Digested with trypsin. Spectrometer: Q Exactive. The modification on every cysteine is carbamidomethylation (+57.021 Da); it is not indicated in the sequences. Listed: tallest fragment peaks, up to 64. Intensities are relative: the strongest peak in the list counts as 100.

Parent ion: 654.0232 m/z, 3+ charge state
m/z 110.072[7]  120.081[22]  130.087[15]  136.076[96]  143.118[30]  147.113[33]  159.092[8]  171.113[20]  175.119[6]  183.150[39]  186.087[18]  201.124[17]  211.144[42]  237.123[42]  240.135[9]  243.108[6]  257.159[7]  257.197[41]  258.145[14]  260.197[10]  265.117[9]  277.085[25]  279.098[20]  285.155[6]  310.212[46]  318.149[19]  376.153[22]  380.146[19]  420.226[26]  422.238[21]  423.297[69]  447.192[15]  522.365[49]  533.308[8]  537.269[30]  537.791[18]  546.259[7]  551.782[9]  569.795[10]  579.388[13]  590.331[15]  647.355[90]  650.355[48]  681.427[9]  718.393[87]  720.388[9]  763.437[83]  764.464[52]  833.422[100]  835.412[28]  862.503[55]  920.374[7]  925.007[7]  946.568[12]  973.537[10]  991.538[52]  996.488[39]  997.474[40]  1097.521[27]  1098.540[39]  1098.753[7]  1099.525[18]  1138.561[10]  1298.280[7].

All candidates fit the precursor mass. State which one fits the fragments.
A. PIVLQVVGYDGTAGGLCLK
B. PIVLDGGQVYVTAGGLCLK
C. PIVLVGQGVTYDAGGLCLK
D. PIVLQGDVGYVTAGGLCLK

Choice C (PIVLVGQGVTYDAGGLCLK).

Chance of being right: 0.99
Ions assigned:
  147.113 y1
  260.197 y2
  420.226 y3
  533.308 y4
  590.331 y5
  647.355 y6
  718.393 y7
  833.422 y8
  996.488 y9
  1097.521 y10
  211.144 b2
  310.212 b3
  423.297 b4
  522.365 b5
  579.388 b6
  764.464 b8
  130.087 y1-NH3
  946.568 b10-H2O
  183.150 a2
  143.118 GL-CO internal
  171.113 GL internal
  186.087 GQ internal
  201.124 VT internal
  237.123 TY-CO internal
  240.135 GVT-H2O internal
  243.108 GQG internal
  258.145 GVT internal
  265.117 TY internal
  279.098 YD internal
  285.155 VGQ internal
  380.146 TYD internal
  136.076 immonium Y